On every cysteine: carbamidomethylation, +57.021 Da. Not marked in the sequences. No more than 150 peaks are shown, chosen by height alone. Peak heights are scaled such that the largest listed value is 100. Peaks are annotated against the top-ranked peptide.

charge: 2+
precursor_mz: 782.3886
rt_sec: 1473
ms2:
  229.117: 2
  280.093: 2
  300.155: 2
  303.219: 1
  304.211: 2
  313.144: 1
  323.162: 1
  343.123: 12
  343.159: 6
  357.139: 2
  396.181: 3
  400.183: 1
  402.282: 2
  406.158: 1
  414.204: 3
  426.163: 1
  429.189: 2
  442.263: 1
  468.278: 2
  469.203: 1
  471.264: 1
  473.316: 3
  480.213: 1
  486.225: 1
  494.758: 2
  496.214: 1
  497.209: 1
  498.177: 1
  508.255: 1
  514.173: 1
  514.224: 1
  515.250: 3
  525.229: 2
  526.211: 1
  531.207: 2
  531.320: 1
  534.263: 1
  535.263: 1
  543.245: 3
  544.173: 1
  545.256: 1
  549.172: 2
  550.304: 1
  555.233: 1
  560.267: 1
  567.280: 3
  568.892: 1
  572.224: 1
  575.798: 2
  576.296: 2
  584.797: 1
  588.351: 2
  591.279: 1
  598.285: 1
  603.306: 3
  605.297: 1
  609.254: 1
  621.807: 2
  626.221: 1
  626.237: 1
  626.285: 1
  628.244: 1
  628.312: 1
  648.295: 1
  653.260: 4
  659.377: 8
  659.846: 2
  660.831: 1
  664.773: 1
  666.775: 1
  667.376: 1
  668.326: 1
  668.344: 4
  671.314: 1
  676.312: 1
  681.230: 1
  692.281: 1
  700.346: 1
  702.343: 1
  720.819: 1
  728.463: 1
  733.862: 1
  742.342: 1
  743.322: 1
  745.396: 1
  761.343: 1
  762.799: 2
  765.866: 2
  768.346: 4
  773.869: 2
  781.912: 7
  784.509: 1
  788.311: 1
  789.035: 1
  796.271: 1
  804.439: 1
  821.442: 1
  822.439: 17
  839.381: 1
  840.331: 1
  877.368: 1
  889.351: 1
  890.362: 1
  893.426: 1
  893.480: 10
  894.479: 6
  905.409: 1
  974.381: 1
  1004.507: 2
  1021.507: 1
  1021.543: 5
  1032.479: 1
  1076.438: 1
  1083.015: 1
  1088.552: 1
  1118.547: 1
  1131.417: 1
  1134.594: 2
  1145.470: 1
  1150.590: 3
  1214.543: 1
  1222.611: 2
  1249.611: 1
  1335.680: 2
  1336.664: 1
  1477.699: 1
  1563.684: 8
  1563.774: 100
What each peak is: y2 +KR at 303.219, y3 +V at 402.282, y4 +A at 473.316, y5 +D at 588.351, y6 +A at 659.377, y7 +Y at 822.439, y8 +A at 893.480, y9 +Q at 1021.543, y10 +E at 1150.590, y10++ at 575.798, y12 +NA at 1335.680, y12++ at 668.344, b2 +VE at 229.117, b3 +N at 343.159, b4 +A at 414.204, b5 +E at 543.245, b6 +Q at 671.314, b7 +A at 742.342, b8 +Y at 905.409, y7-H2O at 804.439, y9-NH3 at 1004.507, y10-NH3++ at 567.280, b4-H2O at 396.181, b5-H2O at 525.229, b5-NH3 at 526.211, b11-NH3 at 1145.470, a5 at 515.250, prec-NH3++ at 773.869, prec at 1563.774, int AEQA at 400.183, y10++ isotope at 576.296, y8 isotope at 894.479
Peptide: VENAEQAYADAVKR
Confidence in the match: 99%
Modifications: none | Matched intensity: 59% | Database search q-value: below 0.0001 | From protein: 4-hydroxyphenylpyruvate dioxygenase (CCNA_02616, A0A0H3CB33) | Organism: Caulobacter vibrioides | Observed mass: 1562.763 Da | Order taken from the database: V1-E2, K13-R14

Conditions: Sample species: Caulobacter vibrioides NA1000. Recorded for this sample: strain: NA1000; material: whole cells. Cleaved with trypsin. The instrument was timsTOF Pro.